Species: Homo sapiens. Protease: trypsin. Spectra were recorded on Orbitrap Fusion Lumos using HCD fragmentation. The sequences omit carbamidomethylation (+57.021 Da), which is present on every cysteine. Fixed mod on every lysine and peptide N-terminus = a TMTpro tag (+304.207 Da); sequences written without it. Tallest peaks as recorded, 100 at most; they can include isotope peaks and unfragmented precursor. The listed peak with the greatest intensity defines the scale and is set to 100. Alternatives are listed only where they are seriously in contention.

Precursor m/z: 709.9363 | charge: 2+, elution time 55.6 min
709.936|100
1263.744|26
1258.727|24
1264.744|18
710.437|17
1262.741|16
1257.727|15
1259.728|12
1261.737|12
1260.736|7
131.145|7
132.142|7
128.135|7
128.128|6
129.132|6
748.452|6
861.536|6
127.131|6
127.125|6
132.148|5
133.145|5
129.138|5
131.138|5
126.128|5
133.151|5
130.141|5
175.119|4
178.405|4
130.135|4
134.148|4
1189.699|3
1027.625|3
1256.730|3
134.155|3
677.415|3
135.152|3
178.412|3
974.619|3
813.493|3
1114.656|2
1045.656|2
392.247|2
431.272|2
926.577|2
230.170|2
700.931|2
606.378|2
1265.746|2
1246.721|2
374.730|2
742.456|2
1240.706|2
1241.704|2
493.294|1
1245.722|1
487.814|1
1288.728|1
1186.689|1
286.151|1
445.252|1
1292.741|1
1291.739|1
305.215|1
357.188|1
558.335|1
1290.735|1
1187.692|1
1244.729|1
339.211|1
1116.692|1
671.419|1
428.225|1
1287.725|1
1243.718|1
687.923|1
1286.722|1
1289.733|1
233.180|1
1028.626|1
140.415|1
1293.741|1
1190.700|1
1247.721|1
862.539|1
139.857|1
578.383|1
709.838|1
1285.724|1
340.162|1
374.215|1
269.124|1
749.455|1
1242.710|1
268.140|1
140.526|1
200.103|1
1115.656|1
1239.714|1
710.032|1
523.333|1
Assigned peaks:
mz,ion
126.128,tag reporter
127.125,tag reporter
127.131,tag reporter
128.128,tag reporter
128.135,tag reporter
129.132,tag reporter
129.138,tag reporter
130.135,tag reporter
130.141,tag reporter
131.138,tag reporter
131.145,tag reporter
132.142,tag reporter
132.148,tag reporter
133.145,tag reporter
133.151,tag reporter
134.148,tag reporter
134.155,tag reporter
135.152,tag reporter
175.119,y1
286.151,y2-17
305.215,whole tag
357.188,y3-17
374.215,y3
392.247,b1
428.225,y4-17
445.252,y4
493.294,b2
558.335,y5
578.383,a3
606.378,b3
671.419,y6
677.415,b4
700.931,precursor-18^2
709.936,precursor^2
710.437,precursor^2 iso1
742.456,y7
748.452,b5
749.455,b5 iso1
813.493,y8
861.536,b6
862.539,b6 iso1
926.577,y9
974.619,b7
1027.625,y10
1028.626,y10 iso1
1045.656,b8
1116.692,b9
Peptide candidates:
* STLAALIAAQR [99%]
Chemical formula: C56[13C]7H112N16[15N]2O18
Theoretical neutral mass: 1417.8578 Da
Precursor error: +0.2 ppm
Intensity explained: 59%
Bonds covered: 10 of 10
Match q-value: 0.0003
Neutral mass: 1417.858 Da
Order taken from the database: none